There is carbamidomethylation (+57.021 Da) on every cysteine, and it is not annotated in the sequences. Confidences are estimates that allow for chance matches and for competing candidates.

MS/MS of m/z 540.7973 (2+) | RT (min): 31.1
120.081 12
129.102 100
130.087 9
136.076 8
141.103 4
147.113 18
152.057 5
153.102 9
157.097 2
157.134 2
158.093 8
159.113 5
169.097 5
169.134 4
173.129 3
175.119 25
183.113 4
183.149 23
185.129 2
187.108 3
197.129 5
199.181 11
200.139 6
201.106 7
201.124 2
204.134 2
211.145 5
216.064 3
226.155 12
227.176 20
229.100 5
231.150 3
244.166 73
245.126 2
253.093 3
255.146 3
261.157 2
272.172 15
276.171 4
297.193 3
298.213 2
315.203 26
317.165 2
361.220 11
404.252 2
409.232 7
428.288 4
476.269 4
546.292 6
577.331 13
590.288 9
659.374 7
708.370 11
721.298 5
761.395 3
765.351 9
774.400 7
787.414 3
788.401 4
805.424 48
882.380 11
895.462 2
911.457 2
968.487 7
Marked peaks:
120.081 → F immonium
158.093 → y1-NH3
175.119 → y1
276.171 → b2
577.331 → y5
708.370 → y6
787.414 → y7-H2O
788.401 → y7-NH3
805.424 → y7
Rank 1: FKPMTTSLR (0.98)
Calculated mass: 1079.5798 Da
Share of listed intensity explained: 20%
Bonds covered: 4 of 8
From protein: Glycosyl transferase (PMI3161, B4F0X3)
Position in protein: 174-182
Taxon: Proteus mirabilis
Stretches of unproven order: F1-K2, T5-L8

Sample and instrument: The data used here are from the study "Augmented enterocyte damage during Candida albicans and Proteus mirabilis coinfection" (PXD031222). The study's record names Candida albicans and Proteus mirabilis HI4320. Sample conditions: strain: HI4320; medium: KBM cell culture medium; treatment: none (unconditioned medium); time: 5 h. The digestion used trypsin. Spectra were acquired on Q Exactive HF.